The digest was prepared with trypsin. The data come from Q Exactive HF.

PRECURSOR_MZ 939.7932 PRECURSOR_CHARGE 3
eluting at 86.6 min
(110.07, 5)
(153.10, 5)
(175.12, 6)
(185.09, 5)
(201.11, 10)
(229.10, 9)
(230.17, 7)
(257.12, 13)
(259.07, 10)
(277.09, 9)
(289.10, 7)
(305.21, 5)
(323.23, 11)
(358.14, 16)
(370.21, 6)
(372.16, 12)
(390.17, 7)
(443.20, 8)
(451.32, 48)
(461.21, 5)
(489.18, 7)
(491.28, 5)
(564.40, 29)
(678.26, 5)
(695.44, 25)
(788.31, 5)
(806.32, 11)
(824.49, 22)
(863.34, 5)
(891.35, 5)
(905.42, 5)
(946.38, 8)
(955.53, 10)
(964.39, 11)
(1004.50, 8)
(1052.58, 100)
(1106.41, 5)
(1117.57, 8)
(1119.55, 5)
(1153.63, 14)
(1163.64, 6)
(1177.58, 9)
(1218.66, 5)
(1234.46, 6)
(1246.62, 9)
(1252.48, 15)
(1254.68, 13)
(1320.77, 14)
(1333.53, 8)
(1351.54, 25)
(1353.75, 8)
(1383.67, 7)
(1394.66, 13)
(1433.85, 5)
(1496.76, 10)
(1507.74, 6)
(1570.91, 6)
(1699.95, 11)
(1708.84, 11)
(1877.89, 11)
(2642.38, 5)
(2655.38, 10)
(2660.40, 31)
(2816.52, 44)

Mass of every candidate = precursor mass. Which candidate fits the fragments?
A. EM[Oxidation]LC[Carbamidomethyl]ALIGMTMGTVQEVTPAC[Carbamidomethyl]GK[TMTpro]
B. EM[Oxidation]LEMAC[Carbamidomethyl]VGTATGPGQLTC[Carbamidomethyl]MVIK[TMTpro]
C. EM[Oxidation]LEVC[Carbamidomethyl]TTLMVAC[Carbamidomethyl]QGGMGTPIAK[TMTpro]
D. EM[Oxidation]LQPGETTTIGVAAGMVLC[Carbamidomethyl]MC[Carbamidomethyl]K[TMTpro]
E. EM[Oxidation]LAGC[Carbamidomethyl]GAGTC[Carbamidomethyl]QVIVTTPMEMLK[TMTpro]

E; EM[Oxidation]LAGC[Carbamidomethyl]GAGTC[Carbamidomethyl]QVIVTTPMEMLK[TMTpro].

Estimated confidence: very strong, 99%
Peak identities: y1 at 451.32, y2 at 564.40, y3 at 695.44, y4 at 824.49, y5 at 955.53, y6 at 1052.58, y7 at 1153.63, y8 at 1254.68, y9 at 1353.75, b2 at 277.09, b3 at 390.17, b4 at 461.21, b6 at 678.26, b8 at 806.32, b9 at 863.34, b10 at 964.39, b12 at 1252.48, b13 at 1351.54, b2-H2O at 259.07, b3-H2O at 372.16, b4-H2O at 443.20, b8-H2O at 788.31, b10-H2O at 946.38, b11-H2O at 1106.41, b12-H2O at 1234.46, b13-H2O at 1333.53, int. PM-CO at 201.11, int. PM at 229.10, int. C[Carbamidomethyl]Q at 289.10, int. PME at 358.14, int. PMEM at 489.18, cleaved tag at 305.21